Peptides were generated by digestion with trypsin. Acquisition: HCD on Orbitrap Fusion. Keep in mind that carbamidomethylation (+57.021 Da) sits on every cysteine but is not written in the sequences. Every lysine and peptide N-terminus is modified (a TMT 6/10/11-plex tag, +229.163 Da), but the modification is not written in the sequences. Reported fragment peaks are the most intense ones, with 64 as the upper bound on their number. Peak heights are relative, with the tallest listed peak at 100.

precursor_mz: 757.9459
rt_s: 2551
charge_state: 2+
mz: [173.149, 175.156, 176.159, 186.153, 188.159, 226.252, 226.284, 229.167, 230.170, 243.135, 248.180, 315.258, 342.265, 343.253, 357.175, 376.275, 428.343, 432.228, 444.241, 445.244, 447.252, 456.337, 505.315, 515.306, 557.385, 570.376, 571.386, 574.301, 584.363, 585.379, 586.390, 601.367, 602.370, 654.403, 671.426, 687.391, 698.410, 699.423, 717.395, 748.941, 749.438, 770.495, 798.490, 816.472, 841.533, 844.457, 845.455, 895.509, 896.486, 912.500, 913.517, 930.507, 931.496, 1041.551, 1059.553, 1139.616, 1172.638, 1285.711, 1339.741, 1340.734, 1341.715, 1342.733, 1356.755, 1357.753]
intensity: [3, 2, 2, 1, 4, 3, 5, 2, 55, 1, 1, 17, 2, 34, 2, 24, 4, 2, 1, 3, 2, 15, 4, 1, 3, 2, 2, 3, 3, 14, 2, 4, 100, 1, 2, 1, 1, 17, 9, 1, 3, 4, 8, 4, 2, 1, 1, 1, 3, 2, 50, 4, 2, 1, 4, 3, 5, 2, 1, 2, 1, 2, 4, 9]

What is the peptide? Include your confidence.
LIENVDPEK
Est. probability: 0.99
Not ruled out: nothing close

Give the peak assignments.
230.170 [whole tag] | 243.135 [IE internal] | 315.258 [a1] | 343.253 [b1] | 357.175 [IEN internal] | 376.275 [y1] | 428.343 [a2] | 456.337 [b2] | 505.315 [y2] | 557.385 [a3] | 584.363 [y3-H2O] | 585.379 [b3] | 602.370 [y3] | 671.426 [a4] | 699.423 [b4] | 717.395 [y4] | 748.941 [precursor-H2O^2+] | 749.438 [precursor-H2O^2+ isotope] | 770.495 [a5] | 798.490 [b5] | 895.509 [b6-H2O] | 896.486 [b6-NH3] | 912.500 [y6-H2O] | 913.517 [b6] | 930.507 [y6] | 1059.553 [y7] | 1139.616 [b8] | 1172.638 [y8]